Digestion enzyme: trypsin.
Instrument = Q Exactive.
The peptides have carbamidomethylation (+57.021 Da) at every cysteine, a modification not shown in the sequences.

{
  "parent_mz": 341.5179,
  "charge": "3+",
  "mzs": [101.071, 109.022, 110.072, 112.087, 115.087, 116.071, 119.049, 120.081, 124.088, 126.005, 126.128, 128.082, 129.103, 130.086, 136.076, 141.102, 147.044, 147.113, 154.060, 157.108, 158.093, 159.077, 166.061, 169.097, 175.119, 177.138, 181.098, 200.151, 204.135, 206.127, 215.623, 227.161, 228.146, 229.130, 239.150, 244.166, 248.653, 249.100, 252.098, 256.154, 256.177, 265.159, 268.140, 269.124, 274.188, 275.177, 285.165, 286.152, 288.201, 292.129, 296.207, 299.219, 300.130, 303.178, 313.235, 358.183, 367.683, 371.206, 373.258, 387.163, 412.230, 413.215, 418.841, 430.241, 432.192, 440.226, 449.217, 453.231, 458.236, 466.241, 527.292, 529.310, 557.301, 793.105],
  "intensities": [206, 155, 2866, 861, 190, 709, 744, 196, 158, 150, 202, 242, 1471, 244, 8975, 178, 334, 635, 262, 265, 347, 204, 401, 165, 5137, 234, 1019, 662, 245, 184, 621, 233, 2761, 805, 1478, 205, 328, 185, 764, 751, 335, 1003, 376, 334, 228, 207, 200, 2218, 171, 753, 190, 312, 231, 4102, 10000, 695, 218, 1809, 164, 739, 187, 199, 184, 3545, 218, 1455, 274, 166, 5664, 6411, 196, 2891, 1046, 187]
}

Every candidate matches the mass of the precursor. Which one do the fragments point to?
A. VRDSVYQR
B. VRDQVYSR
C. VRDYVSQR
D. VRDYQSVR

VRDSVYQR (A). Matched b and y ion counts: 7 for A, 3 for B, 4 for C and 4 for D.

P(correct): 99%
Fragment assignments: imm. Y 136.076 | y(3) 466.241 | b(4) 458.236 | y(1) 175.119 | y(2) 303.178 | a(4) 430.241 | a(5) 529.310 | y(2)-NH3 286.152 | b(3) 371.206 | b(2)-NH3 239.150 | b(4)-H2O 440.226 | b(5) 557.301 | imm. R-NH3 112.087 | YQ internal 292.129 | y(1)-NH3 158.093 | b(2) 256.177 | y(3)-NH3 449.217 | y(1)-H2O 157.108 | imm. Q 101.071 | y(2)-H2O 285.165 | b(2)-NH3(2+) 120.081 | y(7)-H2O(2+) 453.231